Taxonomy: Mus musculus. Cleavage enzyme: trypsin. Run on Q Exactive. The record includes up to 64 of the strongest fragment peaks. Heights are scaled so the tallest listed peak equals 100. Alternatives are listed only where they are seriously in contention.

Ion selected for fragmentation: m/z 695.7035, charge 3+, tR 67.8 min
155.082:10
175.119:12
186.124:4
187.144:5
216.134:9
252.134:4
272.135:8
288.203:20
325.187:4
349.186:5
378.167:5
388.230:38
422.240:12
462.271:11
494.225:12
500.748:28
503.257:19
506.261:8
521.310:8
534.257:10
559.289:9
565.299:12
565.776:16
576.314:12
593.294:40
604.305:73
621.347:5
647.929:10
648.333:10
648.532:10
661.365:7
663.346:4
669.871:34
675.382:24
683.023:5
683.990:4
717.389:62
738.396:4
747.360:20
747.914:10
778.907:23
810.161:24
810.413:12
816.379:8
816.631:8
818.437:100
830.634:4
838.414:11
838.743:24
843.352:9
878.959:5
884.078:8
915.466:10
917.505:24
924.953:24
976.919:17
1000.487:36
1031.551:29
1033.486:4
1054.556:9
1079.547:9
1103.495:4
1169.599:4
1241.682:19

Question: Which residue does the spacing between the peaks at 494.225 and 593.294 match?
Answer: Measured gap 99.069 versus residue mass 99.068: a match to valine (V).

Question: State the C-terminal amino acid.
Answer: That is arginine (R).

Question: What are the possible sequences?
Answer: SKYDVPGPPLNVTITDVNR - very high, 99%

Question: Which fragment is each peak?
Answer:
818.437: y7+
604.305: y5+
717.389: y6+
593.294: b5+
388.230: y3+
669.871: y12++
1031.551: y9+
917.505: y8+
747.360: b7+
503.257: y4+
1241.682: y11+
494.225: b4+
422.240: int. PPLN
576.314: int. PGPPLN
175.119: y1+
565.299: a5+
462.271: int. PGPPL
155.082: int. PG
1054.556: b10+
216.134: b2+
506.261: int. KYDV
521.310: int. PPLNV
272.135: y2-NH3+
661.365: y12-NH3++
349.186: int. PGPP
378.167: int. YDV
621.347: y11++
325.187: int. PLN
252.134: y4++
738.396: y14-NH3++

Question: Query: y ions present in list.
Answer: y1, y3, y4, y5, y6, y7, y8, y9, y11 and y12.

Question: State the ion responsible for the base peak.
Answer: Peak at m/z 818.437, assigned y7+: the last 7 residues (TITDVNR), charge 1+.